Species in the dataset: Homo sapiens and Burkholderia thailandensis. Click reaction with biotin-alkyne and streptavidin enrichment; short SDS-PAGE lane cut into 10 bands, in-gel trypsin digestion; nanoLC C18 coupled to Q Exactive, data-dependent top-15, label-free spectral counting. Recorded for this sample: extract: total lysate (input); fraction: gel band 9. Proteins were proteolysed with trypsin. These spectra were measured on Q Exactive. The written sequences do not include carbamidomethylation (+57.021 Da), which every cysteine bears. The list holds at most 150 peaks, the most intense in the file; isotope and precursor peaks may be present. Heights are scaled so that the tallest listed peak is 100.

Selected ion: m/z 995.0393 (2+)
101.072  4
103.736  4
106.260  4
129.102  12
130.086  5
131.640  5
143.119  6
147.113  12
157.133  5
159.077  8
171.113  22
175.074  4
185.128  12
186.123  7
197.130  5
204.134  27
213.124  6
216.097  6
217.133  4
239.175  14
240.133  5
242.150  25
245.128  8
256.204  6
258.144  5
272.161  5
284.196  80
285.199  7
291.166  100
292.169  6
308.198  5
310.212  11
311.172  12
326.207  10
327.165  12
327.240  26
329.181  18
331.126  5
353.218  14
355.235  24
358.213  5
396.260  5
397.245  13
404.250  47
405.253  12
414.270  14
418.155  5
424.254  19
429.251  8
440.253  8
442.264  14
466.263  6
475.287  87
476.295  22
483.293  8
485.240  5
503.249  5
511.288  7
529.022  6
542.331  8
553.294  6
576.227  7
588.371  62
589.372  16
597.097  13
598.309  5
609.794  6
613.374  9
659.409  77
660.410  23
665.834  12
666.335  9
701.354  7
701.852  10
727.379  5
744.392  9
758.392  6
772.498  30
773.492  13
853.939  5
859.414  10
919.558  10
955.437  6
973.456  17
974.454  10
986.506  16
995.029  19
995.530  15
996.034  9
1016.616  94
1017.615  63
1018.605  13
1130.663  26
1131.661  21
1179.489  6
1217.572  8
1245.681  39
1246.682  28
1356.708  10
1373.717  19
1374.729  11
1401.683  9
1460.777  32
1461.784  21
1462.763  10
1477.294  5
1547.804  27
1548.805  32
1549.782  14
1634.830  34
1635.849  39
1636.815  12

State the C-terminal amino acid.
Lysine, K.

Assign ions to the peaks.
101.072 -> immonium Q, 129.102 -> y1-H2O+, 130.086 -> y1-NH3+, 143.119 -> a2+, 147.113 -> y1+, 157.133 -> int. LA-CO, 159.077 -> int. AS, 171.113 -> b2+, 185.128 -> int. LA, 186.123 -> y2-H2O+, 204.134 -> y2+, 216.097 -> int. SQ, 217.133 -> int. PF-CO, 240.133 -> int. LSG-H2O, 242.150 -> int. GLA, 245.128 -> int. PF, 256.204 -> a3+, 258.144 -> int. LSG, 272.161 -> int. LAS, 284.196 -> b3+, 285.199 -> b3+ isotope, 291.166 -> y3+, 292.169 -> y3+ isotope, 327.240 -> a4+, 329.181 -> int. GLAS, 331.126 -> int. SQD, 355.235 -> b4+, 358.213 -> int. PFL, 404.250 -> y4+, 405.253 -> y4+ isotope, 414.270 -> a5+, 418.155 -> int. SSQD, 424.254 -> b5-H2O+, 429.251 -> int. PFLA, 442.264 -> b5+, 475.287 -> y5+, 476.295 -> y5+ isotope, 511.288 -> b6-H2O+, 542.331 -> int. PFLAL, 588.371 -> y6+, 589.372 -> y6+ isotope, 598.309 -> b7-H2O+, 613.374 -> int. PFLALA, 659.409 -> y7+, 660.410 -> y7+ isotope, 744.392 -> b8+, 772.498 -> y8+, 859.414 -> b9+, 919.558 -> y9+, 955.437 -> b10-H2O+, 973.456 -> b10+, 974.454 -> b10+ isotope, 995.029 -> precursor++, 995.530 -> precursor++ isotope, 996.034 -> precursor++ 2nd isotope, 1016.616 -> y10+, 1017.615 -> y10+ isotope, 1130.663 -> y11+, 1131.661 -> y11+ isotope, 1217.572 -> b12+, 1245.681 -> y12+, 1246.682 -> y12+ isotope, 1356.708 -> y13-NH3+, 1401.683 -> b14+, 1460.777 -> y14+, 1461.784 -> y14+ isotope, 1547.804 -> y15+, 1548.805 -> y15+ isotope, 1634.830 -> y16+

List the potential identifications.
LGLASSSQDNPFLALALSGK (0.99)

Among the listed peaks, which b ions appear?
b2, b3, b4, b5, b8, b9, b10, b12 and b14.

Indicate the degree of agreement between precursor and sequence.
Calculated m/z: 995.0362; error: +3.1 ppm.